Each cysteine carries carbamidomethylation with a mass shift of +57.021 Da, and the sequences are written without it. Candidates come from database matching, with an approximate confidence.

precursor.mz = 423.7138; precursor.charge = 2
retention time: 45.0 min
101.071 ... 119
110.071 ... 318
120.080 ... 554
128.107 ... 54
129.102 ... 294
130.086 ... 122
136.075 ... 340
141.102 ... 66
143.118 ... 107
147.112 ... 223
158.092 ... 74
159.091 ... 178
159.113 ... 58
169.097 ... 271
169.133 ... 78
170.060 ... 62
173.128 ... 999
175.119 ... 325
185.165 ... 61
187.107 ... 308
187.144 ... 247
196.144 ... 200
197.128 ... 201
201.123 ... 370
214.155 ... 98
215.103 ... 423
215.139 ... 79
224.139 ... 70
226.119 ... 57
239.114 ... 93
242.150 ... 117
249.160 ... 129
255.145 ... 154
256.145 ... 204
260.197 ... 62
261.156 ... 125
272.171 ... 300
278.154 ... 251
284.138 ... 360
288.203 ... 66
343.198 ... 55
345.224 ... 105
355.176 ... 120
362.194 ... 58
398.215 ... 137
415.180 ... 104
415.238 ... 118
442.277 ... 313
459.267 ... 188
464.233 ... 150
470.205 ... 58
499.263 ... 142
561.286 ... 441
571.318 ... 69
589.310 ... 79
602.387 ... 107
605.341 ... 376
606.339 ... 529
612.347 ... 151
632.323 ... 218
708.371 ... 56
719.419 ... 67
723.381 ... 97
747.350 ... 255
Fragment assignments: 147.112 y1 | 278.154 y2 | 464.233 y3 | 561.286 y4 | 632.323 y5 | 747.350 y6 | 215.103 b2 | 129.102 y1-H2O | 130.086 y1-NH3 | 187.107 a2 | 355.176 internal APW | 415.180 internal PWM | 470.205 internal DAPW | 159.091 immonium W
Peptide call: VDAPWMK 0.99
Chemical formula: C39H59N9O10S
Explained intensity: 26%
Taxon: Zalophus californianus

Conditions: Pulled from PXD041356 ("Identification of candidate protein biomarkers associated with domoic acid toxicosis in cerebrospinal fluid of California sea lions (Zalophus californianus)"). In terms of species, the sample is from Zalophus californianus. Proteomics of cerebrospinal fluid from stranded California sea lions to find candidate biomarkers of domoic acid toxicosis. Animals were grouped as acute toxicosis (n=8), chronic toxicosis (n=19) or no toxicosis (n=13), with 40 post-mortem CSF samples analysed label-free. Experimental condition: material: cerebrospinal fluid; setting: stranded animals in rehabilitation, collected post-mortem. Enzyme used for proteolysis: trypsin. The peptides were measured on Orbitrap Fusion Lumos.